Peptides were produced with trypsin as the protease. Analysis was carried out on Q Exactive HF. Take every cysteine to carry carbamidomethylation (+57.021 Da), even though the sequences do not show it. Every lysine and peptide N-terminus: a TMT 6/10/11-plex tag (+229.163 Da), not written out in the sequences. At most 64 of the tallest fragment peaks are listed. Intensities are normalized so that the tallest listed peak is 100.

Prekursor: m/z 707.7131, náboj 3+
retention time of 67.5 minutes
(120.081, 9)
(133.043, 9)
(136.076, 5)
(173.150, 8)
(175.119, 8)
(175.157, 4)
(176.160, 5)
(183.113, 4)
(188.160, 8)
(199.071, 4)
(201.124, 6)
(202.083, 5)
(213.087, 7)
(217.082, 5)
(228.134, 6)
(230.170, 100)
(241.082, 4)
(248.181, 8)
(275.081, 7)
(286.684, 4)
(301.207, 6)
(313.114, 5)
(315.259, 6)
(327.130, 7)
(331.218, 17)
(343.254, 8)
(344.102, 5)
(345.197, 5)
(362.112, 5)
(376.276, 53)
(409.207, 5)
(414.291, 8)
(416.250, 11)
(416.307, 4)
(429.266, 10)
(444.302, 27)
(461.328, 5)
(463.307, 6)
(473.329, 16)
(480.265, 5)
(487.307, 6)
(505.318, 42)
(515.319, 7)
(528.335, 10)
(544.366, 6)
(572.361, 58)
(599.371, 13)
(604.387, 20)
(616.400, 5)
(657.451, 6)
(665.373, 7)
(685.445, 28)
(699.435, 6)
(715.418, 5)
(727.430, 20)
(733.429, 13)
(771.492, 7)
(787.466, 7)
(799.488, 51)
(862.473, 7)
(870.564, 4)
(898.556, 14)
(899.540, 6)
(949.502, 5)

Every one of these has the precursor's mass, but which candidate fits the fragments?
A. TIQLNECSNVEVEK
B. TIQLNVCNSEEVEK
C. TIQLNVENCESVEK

Answer: B (TIQLNVCNSEEVEK). Matched b and y ions: 9 for A, 12 for B and 9 for C.

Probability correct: 99%
Annotation: immonium C(cam) (133.043), internal SE-18 (199.071), internal NS (202.083), internal SE (217.082), internal LN (228.134), whole tag (230.170), internal CN (275.081), b1 (331.218), internal CNS-18 (344.102), internal CNS (362.112), y1 (376.276), a2 (416.307), b2 (444.302), y2-18 (487.307), y2 (505.318), a3 (544.366), b3 (572.361), y3 (604.387), a4 (657.451), b4 (685.445), y4-18 (715.418), y4 (733.429), a5 (771.492), b5 (799.488), y5 (862.473), a6 (870.564), b6 (898.556), y6 (949.502)